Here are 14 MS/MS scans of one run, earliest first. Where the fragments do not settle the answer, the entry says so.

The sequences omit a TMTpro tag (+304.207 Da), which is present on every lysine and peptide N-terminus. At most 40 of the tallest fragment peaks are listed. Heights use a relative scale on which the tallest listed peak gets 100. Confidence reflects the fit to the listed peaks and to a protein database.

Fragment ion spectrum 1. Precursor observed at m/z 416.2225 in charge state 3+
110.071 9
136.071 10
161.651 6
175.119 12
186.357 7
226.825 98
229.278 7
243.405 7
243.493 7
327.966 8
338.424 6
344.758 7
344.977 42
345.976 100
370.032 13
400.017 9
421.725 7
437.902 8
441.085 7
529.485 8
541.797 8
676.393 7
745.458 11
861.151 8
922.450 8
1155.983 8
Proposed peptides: unassigned

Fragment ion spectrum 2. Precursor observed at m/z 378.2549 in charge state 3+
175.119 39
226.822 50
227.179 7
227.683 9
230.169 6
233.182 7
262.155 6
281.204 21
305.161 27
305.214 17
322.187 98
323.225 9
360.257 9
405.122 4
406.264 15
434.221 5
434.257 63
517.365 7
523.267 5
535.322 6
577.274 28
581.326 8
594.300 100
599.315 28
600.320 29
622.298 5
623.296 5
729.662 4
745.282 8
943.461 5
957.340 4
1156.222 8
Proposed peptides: not identified

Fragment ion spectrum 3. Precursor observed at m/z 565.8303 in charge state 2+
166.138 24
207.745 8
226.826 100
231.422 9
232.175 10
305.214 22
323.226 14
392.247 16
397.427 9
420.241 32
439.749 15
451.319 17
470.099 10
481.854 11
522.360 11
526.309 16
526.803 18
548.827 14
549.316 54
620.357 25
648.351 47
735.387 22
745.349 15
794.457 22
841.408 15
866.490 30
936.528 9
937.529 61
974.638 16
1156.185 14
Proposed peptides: no confident match

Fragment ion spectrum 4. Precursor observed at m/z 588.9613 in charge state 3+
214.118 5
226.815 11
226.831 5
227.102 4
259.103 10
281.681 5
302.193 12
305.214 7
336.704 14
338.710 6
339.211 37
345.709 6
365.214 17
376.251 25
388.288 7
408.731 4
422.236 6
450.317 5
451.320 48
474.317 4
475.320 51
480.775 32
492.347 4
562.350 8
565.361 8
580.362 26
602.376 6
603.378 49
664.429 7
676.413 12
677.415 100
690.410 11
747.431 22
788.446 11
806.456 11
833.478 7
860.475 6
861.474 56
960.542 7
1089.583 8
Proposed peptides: {"MYDENNQDK": "30%", "other": "70%"}
Fragment annotation:
* 451.320 = y1+
* 305.214 = intact tag
Probably co-isolated: AVQSGNVEPEK/3 at m/z 589.34, with b2+ 475.320, y2+ 580.362, b3+ 603.378, y3+ 677.415, b4+ 690.410, b5+ 747.431, y4+ 806.456, b6+ 861.474, b7+ 960.542, b8+ 1089.583

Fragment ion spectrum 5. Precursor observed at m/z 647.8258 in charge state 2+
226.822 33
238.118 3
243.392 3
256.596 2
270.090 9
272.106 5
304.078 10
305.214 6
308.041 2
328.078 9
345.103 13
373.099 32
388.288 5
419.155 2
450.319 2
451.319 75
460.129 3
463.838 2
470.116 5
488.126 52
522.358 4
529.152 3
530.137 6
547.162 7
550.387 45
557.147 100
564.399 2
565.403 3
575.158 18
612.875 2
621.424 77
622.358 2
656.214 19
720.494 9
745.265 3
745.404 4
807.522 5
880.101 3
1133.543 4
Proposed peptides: no reliable match

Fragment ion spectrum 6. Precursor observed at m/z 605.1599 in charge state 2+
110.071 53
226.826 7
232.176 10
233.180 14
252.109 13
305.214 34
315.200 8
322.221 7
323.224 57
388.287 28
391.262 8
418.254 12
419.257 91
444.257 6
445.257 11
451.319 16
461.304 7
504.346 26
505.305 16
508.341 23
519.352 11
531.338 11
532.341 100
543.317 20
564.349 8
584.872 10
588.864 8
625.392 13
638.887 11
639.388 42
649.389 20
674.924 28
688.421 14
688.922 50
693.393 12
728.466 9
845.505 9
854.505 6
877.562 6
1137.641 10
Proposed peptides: not identified

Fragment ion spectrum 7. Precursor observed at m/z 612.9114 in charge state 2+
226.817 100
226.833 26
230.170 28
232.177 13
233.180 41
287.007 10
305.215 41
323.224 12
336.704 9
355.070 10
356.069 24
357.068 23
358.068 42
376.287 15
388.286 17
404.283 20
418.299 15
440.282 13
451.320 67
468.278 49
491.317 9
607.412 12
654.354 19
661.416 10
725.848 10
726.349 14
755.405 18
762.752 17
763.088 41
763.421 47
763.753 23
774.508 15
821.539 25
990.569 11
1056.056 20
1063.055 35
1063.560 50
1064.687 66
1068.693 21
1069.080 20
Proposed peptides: unknown

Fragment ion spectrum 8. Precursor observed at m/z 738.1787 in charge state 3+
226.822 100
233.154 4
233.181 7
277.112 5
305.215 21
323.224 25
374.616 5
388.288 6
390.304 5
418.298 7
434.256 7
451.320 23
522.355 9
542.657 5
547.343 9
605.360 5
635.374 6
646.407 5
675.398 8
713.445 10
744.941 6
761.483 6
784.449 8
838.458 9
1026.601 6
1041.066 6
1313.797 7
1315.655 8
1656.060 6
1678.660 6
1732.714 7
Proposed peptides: none found

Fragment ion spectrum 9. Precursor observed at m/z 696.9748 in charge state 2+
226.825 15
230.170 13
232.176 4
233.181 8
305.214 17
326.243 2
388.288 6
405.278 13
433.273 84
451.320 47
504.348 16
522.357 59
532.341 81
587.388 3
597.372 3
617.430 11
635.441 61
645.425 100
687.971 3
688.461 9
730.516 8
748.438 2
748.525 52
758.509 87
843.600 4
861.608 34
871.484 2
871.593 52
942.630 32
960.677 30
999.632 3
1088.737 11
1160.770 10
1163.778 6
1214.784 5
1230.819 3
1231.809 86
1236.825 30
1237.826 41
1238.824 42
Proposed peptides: {"QVIILAK": "95%"}
Precursor mass error: -0.8 ppm | Explained intensity: 73% | Bond coverage: 6 of 6 | Taxon: Bdellovibrio bacteriovorus
Fragment annotation:
* 645.425 = b3+
* 758.509 = b4+
* 433.273 = b1+
* 532.341 = b2+
* 635.441 = y3+
* 522.357 = y2+
* 871.593 = b5+
* 748.525 = y4+
* 451.320 = y1+
* 861.608 = y5+
* 942.630 = b6+
* 960.677 = y6+
* 305.214 = intact tag
* 504.348 = a2+
* 405.278 = a1+
* 617.430 = a3+
* 688.461 = precursor-NH3++
* 730.516 = y4-H2O+
* 843.600 = a5+
* 687.971 = precursor-H2O++
* 326.243 = internal VII

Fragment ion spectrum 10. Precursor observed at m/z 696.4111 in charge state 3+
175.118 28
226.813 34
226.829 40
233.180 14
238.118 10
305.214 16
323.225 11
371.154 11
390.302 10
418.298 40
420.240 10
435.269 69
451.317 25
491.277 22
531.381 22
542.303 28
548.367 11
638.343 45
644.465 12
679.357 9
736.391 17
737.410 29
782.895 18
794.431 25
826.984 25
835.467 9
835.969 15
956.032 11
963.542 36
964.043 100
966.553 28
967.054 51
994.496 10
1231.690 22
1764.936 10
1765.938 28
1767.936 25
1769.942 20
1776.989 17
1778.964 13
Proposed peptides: {"LLMKQESVDFLR": "75%", "other": "25%"}
Fragment annotation:
* 435.269 = y3+
* 418.298 = b1+
* 175.118 = y1+
* 826.984 = b9++
* 531.381 = b2+
* 736.391 = y6+
* 305.214 = intact tag
* 835.969 = y11++ isotope
* 390.302 = a1+
* 835.467 = y11++

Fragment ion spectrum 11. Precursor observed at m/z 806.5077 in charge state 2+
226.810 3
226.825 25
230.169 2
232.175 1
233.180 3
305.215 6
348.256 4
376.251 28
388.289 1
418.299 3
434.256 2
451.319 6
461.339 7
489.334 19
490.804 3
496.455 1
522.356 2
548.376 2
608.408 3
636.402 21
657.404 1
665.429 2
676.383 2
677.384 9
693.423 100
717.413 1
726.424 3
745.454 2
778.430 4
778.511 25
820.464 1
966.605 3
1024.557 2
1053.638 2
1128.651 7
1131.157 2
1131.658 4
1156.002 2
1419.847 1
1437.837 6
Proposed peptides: not identified

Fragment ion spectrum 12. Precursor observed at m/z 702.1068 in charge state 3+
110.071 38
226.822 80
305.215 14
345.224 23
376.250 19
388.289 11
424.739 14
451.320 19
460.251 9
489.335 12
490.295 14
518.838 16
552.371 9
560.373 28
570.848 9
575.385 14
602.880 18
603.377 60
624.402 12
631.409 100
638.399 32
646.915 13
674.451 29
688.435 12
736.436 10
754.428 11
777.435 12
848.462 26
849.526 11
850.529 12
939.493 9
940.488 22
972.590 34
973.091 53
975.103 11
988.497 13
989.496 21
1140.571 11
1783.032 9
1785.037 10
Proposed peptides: no confident match

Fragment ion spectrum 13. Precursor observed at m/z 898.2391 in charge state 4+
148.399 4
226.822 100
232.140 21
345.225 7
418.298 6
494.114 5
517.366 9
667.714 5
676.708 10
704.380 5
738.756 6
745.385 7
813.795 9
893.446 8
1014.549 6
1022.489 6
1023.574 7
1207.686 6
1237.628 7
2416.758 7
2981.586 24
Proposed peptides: not identified

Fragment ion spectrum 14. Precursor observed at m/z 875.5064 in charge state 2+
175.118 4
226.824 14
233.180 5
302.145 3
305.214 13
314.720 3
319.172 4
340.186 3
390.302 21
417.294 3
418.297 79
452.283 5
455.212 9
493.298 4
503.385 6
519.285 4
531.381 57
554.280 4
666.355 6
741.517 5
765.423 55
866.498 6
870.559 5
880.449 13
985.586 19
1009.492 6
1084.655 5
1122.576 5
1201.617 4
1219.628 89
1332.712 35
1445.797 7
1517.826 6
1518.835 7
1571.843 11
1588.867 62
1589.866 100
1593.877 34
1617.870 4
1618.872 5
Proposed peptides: unassigned

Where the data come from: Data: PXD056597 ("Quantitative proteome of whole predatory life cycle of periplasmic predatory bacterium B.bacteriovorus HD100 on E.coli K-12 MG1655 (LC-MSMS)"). Organism: Bdellovibrio bacteriovorus HD100. Experimental condition: strain: HD100 and K-12 MG1655; material: cell pellet; genotype: wild type; medium: Ca/HEPES buffer. Protein cleavage by trypsin. The measurements were made on Orbitrap Fusion Lumos.